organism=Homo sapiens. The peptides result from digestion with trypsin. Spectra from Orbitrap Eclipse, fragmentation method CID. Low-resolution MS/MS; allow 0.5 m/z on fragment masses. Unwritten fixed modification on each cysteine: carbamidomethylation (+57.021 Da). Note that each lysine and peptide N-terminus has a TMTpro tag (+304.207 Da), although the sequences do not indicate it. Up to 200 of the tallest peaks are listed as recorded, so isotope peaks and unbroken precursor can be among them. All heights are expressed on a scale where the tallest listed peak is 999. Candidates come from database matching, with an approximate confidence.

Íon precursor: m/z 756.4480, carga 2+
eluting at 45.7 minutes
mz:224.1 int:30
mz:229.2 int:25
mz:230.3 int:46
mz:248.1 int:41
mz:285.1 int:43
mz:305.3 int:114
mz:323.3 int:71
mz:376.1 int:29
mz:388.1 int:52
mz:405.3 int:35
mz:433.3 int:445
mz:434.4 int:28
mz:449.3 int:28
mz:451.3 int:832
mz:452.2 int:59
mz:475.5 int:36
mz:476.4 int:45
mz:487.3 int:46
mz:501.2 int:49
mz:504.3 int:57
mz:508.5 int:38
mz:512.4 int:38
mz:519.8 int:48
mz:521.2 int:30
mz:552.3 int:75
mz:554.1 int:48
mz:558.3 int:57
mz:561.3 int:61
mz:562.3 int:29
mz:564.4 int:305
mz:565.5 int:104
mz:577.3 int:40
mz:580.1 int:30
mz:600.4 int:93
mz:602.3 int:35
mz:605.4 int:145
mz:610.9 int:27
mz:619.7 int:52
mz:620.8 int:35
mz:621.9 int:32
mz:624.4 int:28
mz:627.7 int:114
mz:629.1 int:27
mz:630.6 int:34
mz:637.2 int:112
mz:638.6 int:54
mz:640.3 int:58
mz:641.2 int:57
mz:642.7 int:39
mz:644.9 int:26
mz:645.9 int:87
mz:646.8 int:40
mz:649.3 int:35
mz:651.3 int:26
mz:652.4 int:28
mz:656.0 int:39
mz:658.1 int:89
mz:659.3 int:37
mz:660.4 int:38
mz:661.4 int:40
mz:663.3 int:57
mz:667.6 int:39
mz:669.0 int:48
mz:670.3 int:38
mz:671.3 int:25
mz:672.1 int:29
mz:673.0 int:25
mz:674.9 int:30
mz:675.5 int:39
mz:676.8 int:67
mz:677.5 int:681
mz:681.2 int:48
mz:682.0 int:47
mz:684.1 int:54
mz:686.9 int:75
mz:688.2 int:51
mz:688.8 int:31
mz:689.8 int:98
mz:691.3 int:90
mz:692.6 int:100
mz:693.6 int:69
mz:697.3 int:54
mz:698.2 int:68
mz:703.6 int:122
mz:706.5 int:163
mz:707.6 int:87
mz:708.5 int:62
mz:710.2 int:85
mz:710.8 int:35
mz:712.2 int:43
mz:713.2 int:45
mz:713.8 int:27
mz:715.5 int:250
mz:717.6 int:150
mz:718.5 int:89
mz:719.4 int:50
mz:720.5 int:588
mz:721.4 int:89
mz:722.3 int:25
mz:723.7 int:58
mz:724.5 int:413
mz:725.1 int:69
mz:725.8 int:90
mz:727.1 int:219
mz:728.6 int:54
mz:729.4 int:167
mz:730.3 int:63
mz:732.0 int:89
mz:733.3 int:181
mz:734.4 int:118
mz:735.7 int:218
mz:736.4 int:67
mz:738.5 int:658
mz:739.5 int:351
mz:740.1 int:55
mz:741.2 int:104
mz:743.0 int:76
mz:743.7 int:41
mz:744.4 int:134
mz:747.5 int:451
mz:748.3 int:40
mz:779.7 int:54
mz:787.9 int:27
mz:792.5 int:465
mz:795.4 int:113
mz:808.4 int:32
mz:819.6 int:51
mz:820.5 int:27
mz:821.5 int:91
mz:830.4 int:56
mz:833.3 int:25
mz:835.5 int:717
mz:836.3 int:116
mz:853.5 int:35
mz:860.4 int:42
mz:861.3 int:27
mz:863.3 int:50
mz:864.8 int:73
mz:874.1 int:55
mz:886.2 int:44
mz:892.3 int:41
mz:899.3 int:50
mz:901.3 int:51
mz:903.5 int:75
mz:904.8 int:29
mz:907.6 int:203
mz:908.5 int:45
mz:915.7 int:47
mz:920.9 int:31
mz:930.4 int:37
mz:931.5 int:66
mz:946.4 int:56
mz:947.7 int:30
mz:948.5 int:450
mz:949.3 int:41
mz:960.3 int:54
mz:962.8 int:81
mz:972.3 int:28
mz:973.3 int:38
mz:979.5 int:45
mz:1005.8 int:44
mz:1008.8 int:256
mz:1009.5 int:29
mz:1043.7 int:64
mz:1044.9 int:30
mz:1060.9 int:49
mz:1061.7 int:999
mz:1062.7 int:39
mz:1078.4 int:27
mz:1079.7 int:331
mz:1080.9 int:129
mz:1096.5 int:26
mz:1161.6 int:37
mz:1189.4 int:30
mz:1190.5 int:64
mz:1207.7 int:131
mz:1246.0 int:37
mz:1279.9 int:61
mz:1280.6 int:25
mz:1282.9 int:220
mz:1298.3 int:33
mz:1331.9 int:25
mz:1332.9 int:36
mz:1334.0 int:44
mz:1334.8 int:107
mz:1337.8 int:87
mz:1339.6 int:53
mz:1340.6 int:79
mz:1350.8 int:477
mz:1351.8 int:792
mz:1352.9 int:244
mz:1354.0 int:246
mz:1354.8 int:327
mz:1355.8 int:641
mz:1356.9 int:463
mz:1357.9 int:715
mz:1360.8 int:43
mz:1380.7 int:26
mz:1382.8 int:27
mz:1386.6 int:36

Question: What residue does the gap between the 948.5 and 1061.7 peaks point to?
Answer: The gap amounts to 113.2; the matching residue is leucine or isoleucine (L/I) at residue mass 113.1.

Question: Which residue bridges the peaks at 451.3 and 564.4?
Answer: With a residue mass of 113.1, leucine or isoleucine (L/I) matches the gap of 113.1.

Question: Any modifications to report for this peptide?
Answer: None.

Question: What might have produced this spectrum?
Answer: QATDDIIK, very strong, 99%

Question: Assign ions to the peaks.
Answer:
451.3 → y1
564.4 → y2
677.5 → y3
792.5 → y4
907.6 → y5
1079.7 → y7
433.3 → b1
504.3 → b2
605.4 → b3
720.5 → b4
835.5 → b5
948.5 → b6
1061.7 → b7
487.3 → b2-NH3
931.5 → b6-NH3
405.3 → a1
747.5 → precursor-H2O^2
434.4 → b1 13C
452.2 → y1 13C
565.5 → y2 13C
721.4 → b4 13C
908.5 → y5 13C

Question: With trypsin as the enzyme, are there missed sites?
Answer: No missed sites.